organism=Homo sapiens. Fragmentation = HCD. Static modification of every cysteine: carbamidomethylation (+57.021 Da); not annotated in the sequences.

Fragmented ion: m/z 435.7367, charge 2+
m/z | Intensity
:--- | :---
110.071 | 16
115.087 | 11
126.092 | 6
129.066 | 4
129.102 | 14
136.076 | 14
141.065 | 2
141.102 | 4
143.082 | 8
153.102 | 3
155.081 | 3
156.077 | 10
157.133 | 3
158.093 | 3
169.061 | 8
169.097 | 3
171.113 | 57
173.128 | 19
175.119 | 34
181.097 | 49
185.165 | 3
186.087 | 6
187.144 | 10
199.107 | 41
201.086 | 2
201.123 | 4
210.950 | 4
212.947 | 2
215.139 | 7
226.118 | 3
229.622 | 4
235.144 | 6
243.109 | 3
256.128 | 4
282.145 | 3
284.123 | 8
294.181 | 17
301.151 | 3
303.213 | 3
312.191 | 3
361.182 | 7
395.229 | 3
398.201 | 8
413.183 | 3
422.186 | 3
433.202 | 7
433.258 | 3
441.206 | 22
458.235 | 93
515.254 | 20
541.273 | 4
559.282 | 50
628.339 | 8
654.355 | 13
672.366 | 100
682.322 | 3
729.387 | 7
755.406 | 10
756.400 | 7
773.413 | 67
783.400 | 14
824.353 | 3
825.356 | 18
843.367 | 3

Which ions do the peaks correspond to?
155.081 is int. PG, 158.093 is y1-NH3, 171.113 is a2, 175.119 is y1, 181.097 is b2-H2O, 187.144 is int. TL-CO, 199.107 is b2, 215.139 is int. TL, 229.622 is y4²⁺, 256.128 is int. TPG, 284.123 is int. PGE, 294.181 is b3-H2O, 312.191 is b3, 361.182 is y3, 395.229 is b4-H2O, 441.206 is y4-NH3, 458.235 is y4, 541.273 is y5-H2O, 559.282 is y5, 654.355 is y6-H2O, 672.366 is y6, 755.406 is y7-H2O, 773.413 is y7

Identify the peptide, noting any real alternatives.
PTLTPGER - 99%

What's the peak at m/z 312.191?
m/z 312.191 = b3; the first 3 residues (PTL), charge 1+.